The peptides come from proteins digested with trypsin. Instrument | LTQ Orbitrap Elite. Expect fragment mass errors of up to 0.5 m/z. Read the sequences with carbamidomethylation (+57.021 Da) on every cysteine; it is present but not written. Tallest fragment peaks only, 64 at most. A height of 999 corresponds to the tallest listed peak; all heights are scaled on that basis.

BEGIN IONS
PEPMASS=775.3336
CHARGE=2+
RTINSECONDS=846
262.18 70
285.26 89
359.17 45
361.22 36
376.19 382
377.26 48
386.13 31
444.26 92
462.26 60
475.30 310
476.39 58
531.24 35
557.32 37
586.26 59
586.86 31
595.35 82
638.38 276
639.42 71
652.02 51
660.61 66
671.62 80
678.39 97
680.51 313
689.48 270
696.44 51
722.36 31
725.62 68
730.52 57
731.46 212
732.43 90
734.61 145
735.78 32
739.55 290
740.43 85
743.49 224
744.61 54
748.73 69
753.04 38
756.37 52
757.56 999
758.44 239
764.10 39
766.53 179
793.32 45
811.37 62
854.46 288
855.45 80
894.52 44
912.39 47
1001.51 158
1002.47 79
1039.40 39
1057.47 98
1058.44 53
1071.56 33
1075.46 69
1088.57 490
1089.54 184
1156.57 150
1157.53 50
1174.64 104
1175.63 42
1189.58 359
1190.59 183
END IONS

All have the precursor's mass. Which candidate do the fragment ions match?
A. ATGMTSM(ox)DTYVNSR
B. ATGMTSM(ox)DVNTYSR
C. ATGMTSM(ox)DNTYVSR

A fits best.

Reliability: 0.99
What each peak is:
y2 262.18
y3 376.19
y4 475.30
y5 638.38
y6 739.55
y7 854.46
y8 1001.51
y9 1088.57
y10 1189.58
y10++ 595.35
y12++ 689.48
b4 361.22
b5 462.26
b7 696.44
b8 811.37
b9 912.39
b10 1075.46
b11 1174.64
y3-NH3 359.17
y6-NH3 722.36
y9-NH3 1071.56
y12-H2O++ 680.51
b5-H2O 444.26
b6-H2O 531.24
b7-H2O 678.39
b8-H2O 793.32
b9-H2O 894.52
b10-H2O 1057.47
b11-H2O 1156.57
precursor-H2O++ 766.53
y3 iso1 377.26
y4 iso1 476.39
y5 iso1 639.42
y6 iso1 740.43
y7 iso1 855.45
y8 iso1 1002.47
b10-H2O iso1 1058.44
y9 iso1 1089.54
b11-H2O iso1 1157.53
b11 iso1 1175.63
y10 iso1 1190.59